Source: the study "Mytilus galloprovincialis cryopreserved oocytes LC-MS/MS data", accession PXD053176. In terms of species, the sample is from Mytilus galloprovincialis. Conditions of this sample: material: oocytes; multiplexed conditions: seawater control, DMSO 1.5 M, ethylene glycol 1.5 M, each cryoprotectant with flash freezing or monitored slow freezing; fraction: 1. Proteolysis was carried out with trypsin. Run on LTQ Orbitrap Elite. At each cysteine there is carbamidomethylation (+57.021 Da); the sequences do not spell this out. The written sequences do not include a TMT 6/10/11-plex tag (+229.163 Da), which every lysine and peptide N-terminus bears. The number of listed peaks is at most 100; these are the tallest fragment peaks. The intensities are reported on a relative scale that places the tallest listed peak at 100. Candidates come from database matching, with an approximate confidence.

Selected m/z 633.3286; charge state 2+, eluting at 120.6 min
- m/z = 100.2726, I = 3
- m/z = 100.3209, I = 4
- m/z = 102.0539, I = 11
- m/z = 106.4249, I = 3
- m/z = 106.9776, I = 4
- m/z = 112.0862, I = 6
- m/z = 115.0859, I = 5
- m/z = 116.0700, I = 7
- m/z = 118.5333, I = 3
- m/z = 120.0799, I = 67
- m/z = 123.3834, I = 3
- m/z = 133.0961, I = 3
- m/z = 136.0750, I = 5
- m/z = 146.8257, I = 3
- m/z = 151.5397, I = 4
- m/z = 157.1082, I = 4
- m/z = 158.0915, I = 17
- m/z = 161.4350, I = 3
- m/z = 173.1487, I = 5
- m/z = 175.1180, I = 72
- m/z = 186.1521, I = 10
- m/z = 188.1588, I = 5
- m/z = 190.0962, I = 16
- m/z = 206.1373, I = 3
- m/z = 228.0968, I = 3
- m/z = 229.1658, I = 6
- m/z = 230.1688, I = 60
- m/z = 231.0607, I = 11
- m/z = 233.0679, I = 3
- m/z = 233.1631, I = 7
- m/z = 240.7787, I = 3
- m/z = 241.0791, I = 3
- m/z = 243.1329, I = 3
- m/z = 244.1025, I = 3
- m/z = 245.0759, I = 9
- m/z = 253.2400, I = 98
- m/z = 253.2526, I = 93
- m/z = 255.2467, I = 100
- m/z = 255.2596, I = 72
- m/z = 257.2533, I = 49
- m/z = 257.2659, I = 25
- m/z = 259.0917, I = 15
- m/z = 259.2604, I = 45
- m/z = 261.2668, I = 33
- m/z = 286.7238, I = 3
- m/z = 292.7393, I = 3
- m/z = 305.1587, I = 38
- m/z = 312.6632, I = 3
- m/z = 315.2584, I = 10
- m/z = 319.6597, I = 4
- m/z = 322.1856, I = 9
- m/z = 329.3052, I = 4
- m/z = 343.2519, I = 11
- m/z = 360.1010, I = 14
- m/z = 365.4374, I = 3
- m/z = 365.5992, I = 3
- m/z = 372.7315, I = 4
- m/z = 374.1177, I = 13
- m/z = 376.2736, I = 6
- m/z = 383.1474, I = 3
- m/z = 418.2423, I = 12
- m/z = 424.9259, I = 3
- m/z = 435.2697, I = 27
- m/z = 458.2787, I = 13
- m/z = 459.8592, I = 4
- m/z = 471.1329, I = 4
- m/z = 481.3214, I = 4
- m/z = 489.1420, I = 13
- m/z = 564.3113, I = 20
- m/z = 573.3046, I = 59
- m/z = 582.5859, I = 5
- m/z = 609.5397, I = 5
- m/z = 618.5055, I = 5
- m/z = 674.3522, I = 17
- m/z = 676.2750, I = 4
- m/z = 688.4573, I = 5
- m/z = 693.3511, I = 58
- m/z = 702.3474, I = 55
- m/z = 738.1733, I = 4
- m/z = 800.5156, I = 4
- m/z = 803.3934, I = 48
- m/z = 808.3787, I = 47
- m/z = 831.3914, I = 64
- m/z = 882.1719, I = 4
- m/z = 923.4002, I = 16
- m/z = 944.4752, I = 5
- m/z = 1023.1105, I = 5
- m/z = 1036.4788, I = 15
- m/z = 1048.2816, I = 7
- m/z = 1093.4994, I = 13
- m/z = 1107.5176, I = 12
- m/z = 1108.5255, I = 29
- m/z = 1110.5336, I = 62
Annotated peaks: 175.12 y1 +R; 322.19 y2 +F; 435.27 y3 +L; 564.31 y4 +E; 693.35 y5 +E; 808.38 y6 +D; 923.40 y7 +D; 343.25 b1 +I; 458.28 b2 +D; 573.30 b3 +D; 702.35 b4 +E; 831.39 b5 +E; 944.48 b6 +L; 157.11 y1-18; 158.09 y1-17; 305.16 y2-17; 418.24 y3-17; 315.26 a1; 674.35 a4; 803.39 a5; 360.10 DDE internal; 374.12 DEE internal; 489.14 DDEE internal; 102.05 immonium E; 112.09 immonium R-17; 120.08 immonium F; 230.17 tag ion
Proposed peptide: IDDEELFR
Reliability: 99%
Not ruled out: none
Elemental formula: C53[13C]4H89N12[15N]O19
Monoisotopic mass: 1264.6502 Da
Precursor error: -6.0 ppm
Explained intensity: 47%
Measured neutral mass: 1264.643 Da
Residues the ladder does not order: none